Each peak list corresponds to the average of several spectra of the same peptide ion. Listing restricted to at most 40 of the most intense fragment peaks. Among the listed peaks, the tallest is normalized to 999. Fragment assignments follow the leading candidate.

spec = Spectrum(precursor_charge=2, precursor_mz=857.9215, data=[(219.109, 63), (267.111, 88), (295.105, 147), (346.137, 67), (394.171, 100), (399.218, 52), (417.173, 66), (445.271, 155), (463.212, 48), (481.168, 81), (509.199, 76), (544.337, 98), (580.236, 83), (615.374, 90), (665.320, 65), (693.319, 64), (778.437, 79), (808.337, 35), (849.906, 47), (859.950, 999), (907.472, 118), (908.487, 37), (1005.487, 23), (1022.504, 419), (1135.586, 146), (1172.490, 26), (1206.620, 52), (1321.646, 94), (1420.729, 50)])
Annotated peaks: [(267.11, "a2+"), (295.11, "b2+"), (346.14, "int MVD"), (394.17, "b3+"), (399.22, "int VDAI"), (417.17, "int MVDA"), (445.27, "y4+"), (463.21, "int EYAV"), (509.20, "b4+"), (544.34, "y5+"), (580.24, "b5+"), (615.37, "y6+"), (665.32, "a6+"), (693.32, "b6+"), (778.44, "y7+"), (808.34, "b7+"), (907.47, "y8+"), (908.49, "y8+ iso1"), (1005.49, "y9-NH3+"), (1022.50, "y9+"), (1135.59, "y10+"), (1206.62, "y11+"), (1321.65, "y12+"), (1420.73, "y13+")]
Assignment: YMVDAIDEYAVGQLK
Match confidence: 99%
PTMs: none; Elemental formula: C77H119N17O25S; Calculated mass: 1713.8284 Da; Backbone bonds with an ion: 10 of 14

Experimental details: In terms of species, the sample is from Zea mays. Fragmented by CID.